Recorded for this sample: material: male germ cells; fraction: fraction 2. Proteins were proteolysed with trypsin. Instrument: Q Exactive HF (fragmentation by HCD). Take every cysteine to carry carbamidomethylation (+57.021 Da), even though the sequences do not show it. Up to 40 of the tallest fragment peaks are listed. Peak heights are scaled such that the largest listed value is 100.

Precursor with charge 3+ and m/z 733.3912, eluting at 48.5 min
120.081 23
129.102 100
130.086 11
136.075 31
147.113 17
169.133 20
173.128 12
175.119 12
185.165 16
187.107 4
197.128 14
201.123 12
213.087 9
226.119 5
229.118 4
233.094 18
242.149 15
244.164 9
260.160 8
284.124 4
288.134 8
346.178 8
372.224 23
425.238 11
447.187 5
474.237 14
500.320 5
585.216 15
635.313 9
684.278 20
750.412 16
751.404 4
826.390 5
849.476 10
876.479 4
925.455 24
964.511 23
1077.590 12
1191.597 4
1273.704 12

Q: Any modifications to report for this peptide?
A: Yes, as follows: deamidation on N13.

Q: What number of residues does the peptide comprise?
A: It has 20 residues.

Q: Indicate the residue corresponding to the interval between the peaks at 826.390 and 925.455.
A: Taking the difference yields 99.065, in agreement with valine (V), residue mass 99.068.

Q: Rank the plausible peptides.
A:
#1 LKPDEGGEVPVLN[Deamidated]VSYKPQK: 99%

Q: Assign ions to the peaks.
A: y1-H2O 129.102; y1-NH3 130.086; Y immonium 136.075; y1 147.113; internal-VP-CO 169.133; internal-VS 187.107; internal-VP 197.128; internal-EV-CO 201.123; internal-PD 213.087; internal-PQ 226.119; internal-EV 229.118; y4-NH3^2 242.149; y3 372.224; y7^2 425.238; y8-NH3^2 474.237; y4 500.320; internal-PDEGGE 585.216; y6 750.412; y13^2 751.404; b8 826.390; y7 849.476; b9 925.455; y8 964.511; y9 1077.590; y11 1273.704